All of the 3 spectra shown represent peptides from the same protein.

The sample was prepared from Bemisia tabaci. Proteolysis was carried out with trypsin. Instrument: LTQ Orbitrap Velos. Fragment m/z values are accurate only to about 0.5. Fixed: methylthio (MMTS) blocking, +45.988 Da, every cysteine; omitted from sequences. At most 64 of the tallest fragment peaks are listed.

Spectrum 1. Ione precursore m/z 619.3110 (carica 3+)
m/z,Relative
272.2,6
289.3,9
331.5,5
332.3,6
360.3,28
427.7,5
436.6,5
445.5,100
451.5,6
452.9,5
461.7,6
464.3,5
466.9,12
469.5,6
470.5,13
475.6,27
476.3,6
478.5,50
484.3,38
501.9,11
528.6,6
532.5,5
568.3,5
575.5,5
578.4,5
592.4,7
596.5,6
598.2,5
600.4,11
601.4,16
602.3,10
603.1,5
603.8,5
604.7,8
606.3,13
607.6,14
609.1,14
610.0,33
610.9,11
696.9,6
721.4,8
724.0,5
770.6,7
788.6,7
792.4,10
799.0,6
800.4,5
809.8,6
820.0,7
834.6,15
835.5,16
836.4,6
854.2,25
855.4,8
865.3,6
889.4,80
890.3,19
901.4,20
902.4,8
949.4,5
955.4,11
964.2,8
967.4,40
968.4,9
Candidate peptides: {"ETHTSLANLPAEQVM(ox)AK": 0.99}
Identified fragments: 445.5 (y8++), 889.4 (y8), 967.4 (b9), 484.3 (b9++), 854.2 (b8), 890.3 (y8 M+1), 501.9 (y9++), 792.4 (y7), 968.4 (b9 M+1), 721.4 (y6), 592.4 (y5), 820.0 (b15++), 696.9 (b13++), 568.3 (b11++), 464.3 (y4), 949.4 (b9-H2O), 427.7 (b8++)

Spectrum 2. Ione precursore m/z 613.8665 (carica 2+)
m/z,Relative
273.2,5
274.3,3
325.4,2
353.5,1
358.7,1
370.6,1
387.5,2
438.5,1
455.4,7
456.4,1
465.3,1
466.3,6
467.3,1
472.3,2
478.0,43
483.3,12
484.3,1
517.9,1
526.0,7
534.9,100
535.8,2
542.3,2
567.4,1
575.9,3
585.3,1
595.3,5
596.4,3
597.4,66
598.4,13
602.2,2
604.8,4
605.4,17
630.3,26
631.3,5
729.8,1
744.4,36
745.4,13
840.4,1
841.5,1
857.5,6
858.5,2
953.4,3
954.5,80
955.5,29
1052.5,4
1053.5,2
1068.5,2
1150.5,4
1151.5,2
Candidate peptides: {"SANPLFPILVR": 0.99}
Identified fragments: 534.9 (y9++), 954.5 (y8), 597.4 (y5), 478.0 (y8++), 744.4 (y6), 955.5 (y8 M+1), 630.3 (b6), 745.4 (y6 M+1), 598.4 (y5 M+1), 483.3 (b5 or y4-NH3), 466.3 (b5-NH3), 857.5 (y7), 631.3 (b6 M+1), 273.2 (b3), 1052.5 (b10), 604.8 (precursor-H2O++), 953.4 (b9), 1068.5 (y9), 858.5 (y7 M+1), 1053.5 (b10 M+1), 467.3 (b5-NH3 M+1)

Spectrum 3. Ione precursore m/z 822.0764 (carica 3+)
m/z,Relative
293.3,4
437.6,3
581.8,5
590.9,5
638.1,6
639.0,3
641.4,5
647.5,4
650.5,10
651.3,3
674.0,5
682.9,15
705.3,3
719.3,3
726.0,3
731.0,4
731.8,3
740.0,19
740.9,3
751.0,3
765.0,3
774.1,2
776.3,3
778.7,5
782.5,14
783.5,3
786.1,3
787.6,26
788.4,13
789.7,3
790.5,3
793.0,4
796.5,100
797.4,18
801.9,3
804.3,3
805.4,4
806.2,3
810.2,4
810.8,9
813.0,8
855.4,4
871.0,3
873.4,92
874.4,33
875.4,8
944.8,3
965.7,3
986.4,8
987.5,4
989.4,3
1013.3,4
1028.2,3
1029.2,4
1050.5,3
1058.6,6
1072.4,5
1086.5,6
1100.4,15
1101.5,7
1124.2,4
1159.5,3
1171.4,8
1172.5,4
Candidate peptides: {"YEFGKETHTSLANLPAEQVMAK": 0.99}
Identified fragments: 796.5 (b14++), 873.4 (y8), 874.4 (y8 M+1), 787.6 (b14-H2O++ or b14-NH3++), 740.0 (b13++), 1100.4 (y10), 682.9 (b12++), 1171.4 (y11), 986.4 (y9), 1101.5 (y10 M+1), 1086.5 (y20++), 1058.6 (b19++), 987.5 (y9 M+1), 1172.5 (y11 M+1), 805.4 (y15++), 776.3 (y7), 705.3 (y6), 1159.5 (b21++)

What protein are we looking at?
NADH dehydrogenase [ubiquinone] 1 alpha subcomplex subunit 2 (BEMITA_LOCUS5218, A0A9P0A490).

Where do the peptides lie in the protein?
SANPLFPILVR (42-52), YEFGKETHTSLANLPAEQVMAK (65-86), ETHTSLANLPAEQVMAK (70-86).

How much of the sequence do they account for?
They cover 33 of 94 residues (35%).